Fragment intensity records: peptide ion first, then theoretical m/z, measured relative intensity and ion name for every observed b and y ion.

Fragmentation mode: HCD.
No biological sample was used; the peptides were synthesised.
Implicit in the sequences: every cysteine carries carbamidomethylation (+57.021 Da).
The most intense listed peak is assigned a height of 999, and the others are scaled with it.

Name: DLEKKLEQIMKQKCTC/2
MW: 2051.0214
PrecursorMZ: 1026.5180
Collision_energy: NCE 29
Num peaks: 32
179.048 516 y1
229.118 486 b2
280.096 240 y2
358.161 388 b3
440.127 815 y3
486.256 131 b4
568.222 999 y4
614.351 656 b5
696.280 607 y5
727.435 718 b6
742.911 192 b12++
783.894 118 y12++
806.958 658 b13++
824.375 825 y6
847.941 691 y13++
856.477 616 b7
886.974 500 b14++
912.462 267 y14++
937.497 873 b15++
955.416 765 y7
969.004 585 y15++
984.536 385 b8
1068.500 411 y8
1097.620 585 b9
1196.558 358 y9
1228.661 390 b10
1325.601 544 y10
1356.755 328 b11
1438.685 679 y11
1484.814 283 b12
1566.780 353 y12
1612.909 302 b13

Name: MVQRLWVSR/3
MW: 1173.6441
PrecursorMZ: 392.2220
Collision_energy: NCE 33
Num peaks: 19
175.119 264 y1
181.113 2 y3++
231.116 36 b2
258.142 8 b4++
262.151 133 y2
274.153 2 y4++
330.695 3 y5++
359.175 3 b3
361.219 201 y3
407.723 2 b6++
408.746 88 y6++
472.775 898 y7++
515.276 44 b4
522.309 999 y8++
547.299 184 y4
628.360 18 b5
660.383 161 y5
814.439 5 b6
816.484 2 y6

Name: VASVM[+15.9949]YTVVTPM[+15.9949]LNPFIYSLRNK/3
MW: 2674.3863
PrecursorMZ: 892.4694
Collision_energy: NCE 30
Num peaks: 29
147.113 84 y1
171.113 250 b2
258.145 358 b3
261.156 75 y2
357.213 85 b4
417.257 87 y3
504.249 112 b5
530.341 53 y4
569.324 300 y9++
617.373 222 y5
626.346 103 y10++
667.312 54 b6
768.360 79 b7
780.436 447 y6
804.932 999 y13++
855.456 400 y14++
867.428 94 b8
904.990 266 y15++
954.524 143 y16++
966.496 59 b9
1005.048 223 y17++
1040.589 105 y8
1086.580 230 y18++
1137.641 831 y9
1160.097 141 y19++
1251.684 241 y10
1364.769 74 y11
1608.857 172 y13
1709.904 79 y14

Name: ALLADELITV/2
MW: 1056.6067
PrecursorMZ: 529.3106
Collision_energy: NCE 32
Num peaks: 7
118.086 450 y1
185.128 263 b2
219.134 999 y2
298.213 154 b3
613.319 292 b6
726.403 204 b7
940.535 143 b9

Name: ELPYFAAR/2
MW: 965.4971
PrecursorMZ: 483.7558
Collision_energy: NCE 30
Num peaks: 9
175.119 107 y1
243.134 116 b2
246.156 35 y2
317.193 119 y3
362.692 999 y6++
419.235 19 y7++
464.262 581 y4
627.325 391 y5
724.378 732 y6

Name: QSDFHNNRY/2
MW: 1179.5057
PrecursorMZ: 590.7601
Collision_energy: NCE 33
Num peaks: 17
182.081 29 y1
216.098 67 b2
331.125 91 b3
338.182 62 y2
352.167 532 y5++
425.701 230 y6++
452.225 236 y3
478.193 40 b4
483.215 160 y7++
500.223 330 b8++
526.731 206 y8++
566.268 999 y4
615.252 33 b5
703.327 771 y5
850.395 393 y6
965.422 360 y7
1052.454 165 y8

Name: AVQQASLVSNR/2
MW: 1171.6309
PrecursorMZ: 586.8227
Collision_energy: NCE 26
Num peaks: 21
171.113 237 b2
175.119 34 y1
289.162 73 y2
299.171 351 b3
338.193 9 y6++
373.711 12 y7++
376.194 573 y3
427.230 151 b4
437.741 20 y8++
475.262 467 y4
498.267 257 b5
501.770 515 y9++
551.304 60 y10++
585.299 55 b6
588.346 279 y5
675.378 999 y6
698.383 52 b7
746.416 889 y7
797.452 65 b8
874.474 909 y8
1002.533 388 y9